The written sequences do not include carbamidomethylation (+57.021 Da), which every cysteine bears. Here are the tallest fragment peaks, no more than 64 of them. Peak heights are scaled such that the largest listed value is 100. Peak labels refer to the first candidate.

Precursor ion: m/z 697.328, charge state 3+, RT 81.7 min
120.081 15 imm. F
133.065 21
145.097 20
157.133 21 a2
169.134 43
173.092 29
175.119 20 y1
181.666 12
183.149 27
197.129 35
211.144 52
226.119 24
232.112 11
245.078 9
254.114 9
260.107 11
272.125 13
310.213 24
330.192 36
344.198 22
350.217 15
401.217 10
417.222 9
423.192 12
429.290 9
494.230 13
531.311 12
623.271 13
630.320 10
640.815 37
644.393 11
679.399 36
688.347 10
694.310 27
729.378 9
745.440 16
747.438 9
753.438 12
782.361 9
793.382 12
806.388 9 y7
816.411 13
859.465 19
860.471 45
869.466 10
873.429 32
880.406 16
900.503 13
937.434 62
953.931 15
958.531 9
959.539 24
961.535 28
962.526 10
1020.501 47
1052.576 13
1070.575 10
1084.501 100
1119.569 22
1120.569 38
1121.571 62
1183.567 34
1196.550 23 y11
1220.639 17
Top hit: ALDEVAASHGGFEGNAQNFR 0.60 or anything else 0.40
Precursor neutral mass: 2088.962 Da

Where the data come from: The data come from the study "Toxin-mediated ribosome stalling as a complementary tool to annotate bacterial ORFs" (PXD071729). Sample origin: Mycobacterium tuberculosis H37Rv. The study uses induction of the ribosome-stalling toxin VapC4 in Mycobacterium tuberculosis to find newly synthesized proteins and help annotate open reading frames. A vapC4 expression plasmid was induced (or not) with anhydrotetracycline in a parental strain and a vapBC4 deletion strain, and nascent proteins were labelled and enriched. Protease: trypsin. What were the spectra measured on? Orbitrap Eclipse.